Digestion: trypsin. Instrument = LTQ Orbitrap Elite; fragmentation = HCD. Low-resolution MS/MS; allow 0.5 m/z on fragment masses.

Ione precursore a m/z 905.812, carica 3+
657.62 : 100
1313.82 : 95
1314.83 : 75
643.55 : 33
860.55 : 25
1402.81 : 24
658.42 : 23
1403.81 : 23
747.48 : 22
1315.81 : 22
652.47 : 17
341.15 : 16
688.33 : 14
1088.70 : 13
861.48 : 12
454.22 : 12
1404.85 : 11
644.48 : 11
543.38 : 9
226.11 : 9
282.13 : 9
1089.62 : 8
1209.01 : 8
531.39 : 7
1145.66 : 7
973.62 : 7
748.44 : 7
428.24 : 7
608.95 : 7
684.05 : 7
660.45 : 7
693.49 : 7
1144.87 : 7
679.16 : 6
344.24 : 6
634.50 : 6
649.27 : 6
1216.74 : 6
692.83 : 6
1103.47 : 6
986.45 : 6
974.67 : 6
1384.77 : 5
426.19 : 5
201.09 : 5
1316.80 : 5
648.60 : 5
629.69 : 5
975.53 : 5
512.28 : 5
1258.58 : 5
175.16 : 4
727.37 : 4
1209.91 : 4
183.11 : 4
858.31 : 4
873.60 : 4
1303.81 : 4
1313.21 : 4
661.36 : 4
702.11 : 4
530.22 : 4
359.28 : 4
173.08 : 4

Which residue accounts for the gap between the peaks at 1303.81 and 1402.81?
Difference 99.00, in line with valine (V) (residue mass 99.07).

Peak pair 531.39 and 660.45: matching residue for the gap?
The residue mass of glutamate (E) is 129.04, which matches the gap of 129.06.

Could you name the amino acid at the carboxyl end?
It is arginine (R).

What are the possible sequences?
VTVQDTTKPVM[Oxidation]SVPQDIISEATAIR
Reliability: 99%

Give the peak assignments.
175.16 (y1), 359.28 (y3), 531.39 (y5), 660.45 (y6), 747.48 (y7), 860.55 (y8), 973.62 (y9), 1088.70 (y10), 1313.82 (y12), 657.62 (y12^2), 1144.87 (y21^2), 201.09 (b2), 428.24 (b4), 543.38 (b5), 1303.81 (b12), 652.47 (b12^2), 1402.81 (b13), 702.11 (b13^2), 183.11 (b2-18), 727.37 (b7-18), 643.55 (b12-18^2), 1384.77 (b13-18), 748.44 (y7 M+1), 861.48 (y8 M+1), 974.67 (y9 M+1), 1089.62 (y10 M+1), 1314.83 (y12 M+1), 1403.81 (b13 M+1)

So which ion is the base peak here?
The ion at m/z 657.62 is y12^2, corresponding to the last 12 residues (PQDIISEATAIR), charge 2+.

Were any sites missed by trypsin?
The peptide contains none.